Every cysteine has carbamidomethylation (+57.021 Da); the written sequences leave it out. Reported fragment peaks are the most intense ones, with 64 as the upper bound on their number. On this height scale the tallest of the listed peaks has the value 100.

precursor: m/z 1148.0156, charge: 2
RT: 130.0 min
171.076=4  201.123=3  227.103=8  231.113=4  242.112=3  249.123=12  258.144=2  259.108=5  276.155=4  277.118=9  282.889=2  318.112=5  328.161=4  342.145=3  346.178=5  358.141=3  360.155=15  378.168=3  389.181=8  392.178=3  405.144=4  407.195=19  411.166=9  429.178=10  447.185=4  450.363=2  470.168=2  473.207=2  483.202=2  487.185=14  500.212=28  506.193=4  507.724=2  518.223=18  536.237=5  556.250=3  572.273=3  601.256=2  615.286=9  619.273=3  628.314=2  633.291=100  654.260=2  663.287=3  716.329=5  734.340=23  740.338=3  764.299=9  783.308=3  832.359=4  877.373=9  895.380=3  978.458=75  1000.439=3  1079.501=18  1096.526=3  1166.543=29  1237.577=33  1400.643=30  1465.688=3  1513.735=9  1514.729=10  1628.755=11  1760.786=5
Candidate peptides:
* EFTSAMDLYASTPFTPEMEK	confident
Modifications: none; Elemental formula: C102H151N21O35S2; Calculated monoisotopic mass: 2294.0123 Da; Error: +1.9 ppm; Explained intensity: 80%; Cleavages seen: 14 of 19; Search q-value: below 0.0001; Observed mass: 2294.017 Da; Residues the ladder does not order: E1-F2, S4-A5, P13-F14, P16-E17, E19-K20
Annotated peaks: 276.16 = y2, 407.20 = y3, 633.29 = y5, 734.34 = y6, 978.46 = y8, 1079.50 = y9, 1166.54 = y10, 1237.58 = y11, 1400.64 = y12, 1513.74 = y13, 1628.76 = y14, 277.12 = b2, 378.17 = b3, 536.24 = b5, 895.38 = b8, 258.14 = y2-H2O, 389.18 = y3-H2O, 615.29 = y5-H2O, 716.33 = y6-H2O, 259.11 = b2-H2O, 360.16 = b3-H2O, 447.19 = b4-H2O, 518.22 = b5-H2O, 764.30 = b7-H2O, 877.37 = b8-H2O, 249.12 = a2, 227.10 = internal PE, 318.11 = internal AMD, 346.18 = internal TPF, 358.14 = internal PEM, 405.14 = internal SAMD, 487.19 = internal PEME, 572.27 = internal PFTPE, 1514.73 = y13 M+1

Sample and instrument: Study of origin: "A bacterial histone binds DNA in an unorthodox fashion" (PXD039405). The sample: organism: Bdellovibrio bacteriovorus; material: cells; extract: whole cell extract; method: Q Exactive, HCD, 120 min gradient. Peptides were generated by digestion with trypsin. Fragmentation type: HCD.